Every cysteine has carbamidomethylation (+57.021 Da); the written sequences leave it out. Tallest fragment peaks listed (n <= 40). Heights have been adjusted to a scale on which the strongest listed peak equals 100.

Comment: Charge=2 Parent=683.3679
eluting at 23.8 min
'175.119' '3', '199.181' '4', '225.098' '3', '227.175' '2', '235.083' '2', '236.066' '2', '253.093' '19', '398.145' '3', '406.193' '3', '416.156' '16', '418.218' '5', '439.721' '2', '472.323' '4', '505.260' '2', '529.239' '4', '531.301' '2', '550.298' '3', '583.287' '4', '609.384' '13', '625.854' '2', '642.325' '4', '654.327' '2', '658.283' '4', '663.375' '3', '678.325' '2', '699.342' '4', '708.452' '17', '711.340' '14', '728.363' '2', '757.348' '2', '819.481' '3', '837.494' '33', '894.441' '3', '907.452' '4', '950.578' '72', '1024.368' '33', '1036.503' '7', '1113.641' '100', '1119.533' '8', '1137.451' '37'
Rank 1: DHYLEVHALLR (almost certain)
Chemical formula: C62H96N18O17
Mass error: +0.9 ppm
Intensity explained: 67%
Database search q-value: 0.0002
Source protein: GST N-terminal domain-containing protein (PPAR00522_LOCUS17437, A0A7S0VEM9)
Residues: 250-260
Order not shown by the fragments: A8-L10
Interpreted peaks: 175.119 y1 | 472.323 y4 | 609.384 y5 | 708.452 y6 | 837.494 y7 | 950.578 y8 | 1113.641 y9 | 625.854 y10(2+) | 253.093 b2 | 416.156 b3 | 529.239 b4 | 658.283 b5 | 757.348 b6 | 819.481 y7-18 | 235.083 b2-18 | 398.145 b3-18 | 225.098 a2 | 199.181 internal LL-28 | 227.175 internal LL

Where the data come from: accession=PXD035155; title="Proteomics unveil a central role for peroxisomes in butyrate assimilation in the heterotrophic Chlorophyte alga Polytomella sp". Organism(s): Polytomella sp. SAG 198.80. Experimental condition: strain: SAG 198.80; material: cells; medium: HBP medium with butyrate (1 gC/L); time: exponential growth phase. The digest was prepared with trypsin. Spectra from Q Exactive HF.